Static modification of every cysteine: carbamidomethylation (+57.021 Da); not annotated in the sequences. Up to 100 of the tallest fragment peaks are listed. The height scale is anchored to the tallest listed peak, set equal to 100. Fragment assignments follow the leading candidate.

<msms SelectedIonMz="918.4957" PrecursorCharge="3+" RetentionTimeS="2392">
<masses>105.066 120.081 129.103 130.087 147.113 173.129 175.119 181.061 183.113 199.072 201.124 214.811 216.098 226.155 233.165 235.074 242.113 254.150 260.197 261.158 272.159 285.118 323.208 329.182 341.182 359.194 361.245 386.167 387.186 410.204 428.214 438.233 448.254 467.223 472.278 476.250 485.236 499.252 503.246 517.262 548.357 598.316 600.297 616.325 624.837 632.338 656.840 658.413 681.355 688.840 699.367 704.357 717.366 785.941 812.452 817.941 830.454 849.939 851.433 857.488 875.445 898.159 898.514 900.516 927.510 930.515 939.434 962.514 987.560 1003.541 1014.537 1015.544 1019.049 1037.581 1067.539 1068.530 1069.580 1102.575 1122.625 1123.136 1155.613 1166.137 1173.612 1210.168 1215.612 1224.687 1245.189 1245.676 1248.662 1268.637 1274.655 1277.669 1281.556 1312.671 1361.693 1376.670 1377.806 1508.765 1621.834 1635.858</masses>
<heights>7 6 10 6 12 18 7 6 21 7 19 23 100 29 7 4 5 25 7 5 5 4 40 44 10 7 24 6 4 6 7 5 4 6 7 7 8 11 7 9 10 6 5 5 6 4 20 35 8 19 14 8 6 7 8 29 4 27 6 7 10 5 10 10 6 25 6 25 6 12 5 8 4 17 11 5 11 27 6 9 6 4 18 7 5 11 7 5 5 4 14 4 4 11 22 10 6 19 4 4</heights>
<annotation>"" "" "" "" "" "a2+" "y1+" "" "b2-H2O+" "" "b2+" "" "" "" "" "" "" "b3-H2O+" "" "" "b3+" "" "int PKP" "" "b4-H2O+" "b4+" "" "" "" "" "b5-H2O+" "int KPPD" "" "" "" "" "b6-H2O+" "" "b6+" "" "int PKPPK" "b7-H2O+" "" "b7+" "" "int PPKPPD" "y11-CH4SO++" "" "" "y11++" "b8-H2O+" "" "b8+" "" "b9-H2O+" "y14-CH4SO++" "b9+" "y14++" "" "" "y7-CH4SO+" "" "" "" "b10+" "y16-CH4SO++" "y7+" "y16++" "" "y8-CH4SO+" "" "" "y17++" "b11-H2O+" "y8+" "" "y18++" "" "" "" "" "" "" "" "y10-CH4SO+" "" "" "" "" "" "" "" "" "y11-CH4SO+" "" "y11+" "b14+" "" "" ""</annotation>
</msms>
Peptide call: VTASSGITIPKPPKPPDKPLM[+15.9949]PYM[+15.9949]R, probability 99%
Elemental formula: C124H205N31O35S2
Intensity explained: 42%
Bond coverage: 13 of 24
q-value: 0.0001
Protein match: SWI/SNF-related matrix-associated actin-dependent regulator of chromatin subfamily E member 1 (SMARCE1, Q969G3)
Protein positions: 51-75
Measured neutral mass: 2752.465 Da
Apparently also in the isolation window: SQIFSTASDNQPTVTIK [z=2] - y1+ 147.113, b2+ 216.098, y2+ 260.197, b3+ 329.182, y3+ 361.245, b4+ 476.250, y6+ 658.413, y8+ 900.516, y9+ 1015.544, y10+ 1102.575, y11+ 1173.612, y12+ 1274.655, y13+ 1361.693, y14+ 1508.765, y15+ 1621.834

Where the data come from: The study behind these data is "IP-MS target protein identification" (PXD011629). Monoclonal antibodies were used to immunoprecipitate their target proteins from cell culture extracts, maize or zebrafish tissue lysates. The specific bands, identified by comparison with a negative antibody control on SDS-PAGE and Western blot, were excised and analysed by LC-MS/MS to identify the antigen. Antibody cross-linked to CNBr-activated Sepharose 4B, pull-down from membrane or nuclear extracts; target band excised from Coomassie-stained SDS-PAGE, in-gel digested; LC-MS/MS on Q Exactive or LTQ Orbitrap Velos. Recorded for this sample: material: SDS-PAGE gel band of immunoprecipitate; treatment: immunoprecipitation with monoclonal antibody; extract: antibody pull-down, in-gel digest. Enzyme used for proteolysis: trypsin. Peptide fragmentation: HCD.